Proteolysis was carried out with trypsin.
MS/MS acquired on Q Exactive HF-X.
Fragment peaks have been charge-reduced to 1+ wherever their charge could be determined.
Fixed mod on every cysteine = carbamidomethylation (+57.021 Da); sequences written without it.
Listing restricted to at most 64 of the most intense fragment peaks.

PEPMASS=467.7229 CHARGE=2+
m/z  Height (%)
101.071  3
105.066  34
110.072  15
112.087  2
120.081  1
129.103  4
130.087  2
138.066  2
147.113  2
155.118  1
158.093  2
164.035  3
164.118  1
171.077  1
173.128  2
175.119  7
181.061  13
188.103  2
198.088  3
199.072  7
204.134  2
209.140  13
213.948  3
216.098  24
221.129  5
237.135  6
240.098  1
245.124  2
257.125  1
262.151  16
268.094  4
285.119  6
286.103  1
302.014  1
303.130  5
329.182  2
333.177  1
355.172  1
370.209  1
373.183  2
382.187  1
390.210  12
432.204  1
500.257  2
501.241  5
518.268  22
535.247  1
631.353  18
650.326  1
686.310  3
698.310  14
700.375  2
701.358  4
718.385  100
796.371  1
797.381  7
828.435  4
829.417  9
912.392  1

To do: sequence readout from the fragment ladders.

With a charge of 2+, the precursor at m/z 467.7229 amounts to 933.431 Da as a neutral molecule.

y series, reading in from the C-terminus, initial value water plus a proton (19.018):
y1 175.119: +156.101 = R
y2 262.151: +87.032 = S
y ion 535.247: +273.096 = a gap (could be C(+57.02) + L/I, or S + W, in either order)
y ion 698.310: +163.063 = Y
y ion 797.381: +99.071 = V
Intact peptide (MH+) less the final y ion: 137.06 = H

Result: HVY<gap 273.096>SR, incomplete where a mass is shown.

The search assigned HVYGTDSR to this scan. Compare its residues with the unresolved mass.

GTD accounts for the 273.096 gap (calc. 273.096).
The whole peptide comes to 933.430 Da, against 933.431 measured.

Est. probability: 0.99
Annotation: y2 = 262.15; immonium H = 110.07; y6 = 698.31; a2 = 209.14; y7 = 797.38; y1 = 175.12; b2 = 237.14; y2-NH3 = 245.12; immonium R-NH3 = 112.09; y1-NH3 = 158.09; b3-H2O = 382.19; y5 = 535.25